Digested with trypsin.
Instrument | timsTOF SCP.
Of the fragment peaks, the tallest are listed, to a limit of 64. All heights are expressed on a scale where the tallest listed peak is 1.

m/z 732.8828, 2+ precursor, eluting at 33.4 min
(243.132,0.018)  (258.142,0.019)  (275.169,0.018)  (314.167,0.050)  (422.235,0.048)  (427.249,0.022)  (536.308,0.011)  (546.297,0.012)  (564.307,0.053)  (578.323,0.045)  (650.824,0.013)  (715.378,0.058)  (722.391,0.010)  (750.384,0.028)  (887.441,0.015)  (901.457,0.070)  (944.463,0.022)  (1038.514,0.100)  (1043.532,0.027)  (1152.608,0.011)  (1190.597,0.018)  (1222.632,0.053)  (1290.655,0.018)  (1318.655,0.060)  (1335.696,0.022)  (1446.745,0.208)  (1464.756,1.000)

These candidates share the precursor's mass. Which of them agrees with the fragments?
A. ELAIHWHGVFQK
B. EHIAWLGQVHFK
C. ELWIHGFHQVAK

A
Per candidate, the matched b and y ions number 17 for A, 3 for B and 3 for C.

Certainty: secure
Fragment annotation:
mz,ion
1464.756,parent
1038.514,y8
901.457,y7
1318.655,b11
715.378,y6
1222.632,y10
564.307,b5
314.167,b3
422.235,y3
578.323,y5
750.384,b6
1043.532,b9
427.249,b4
944.463,b8
258.142,y2-NH3
275.169,y2
243.132,b2
1290.655,a11
1190.597,b10
887.441,b7
650.824,b11-H2O^2
546.297,b5-H2O
722.391,a6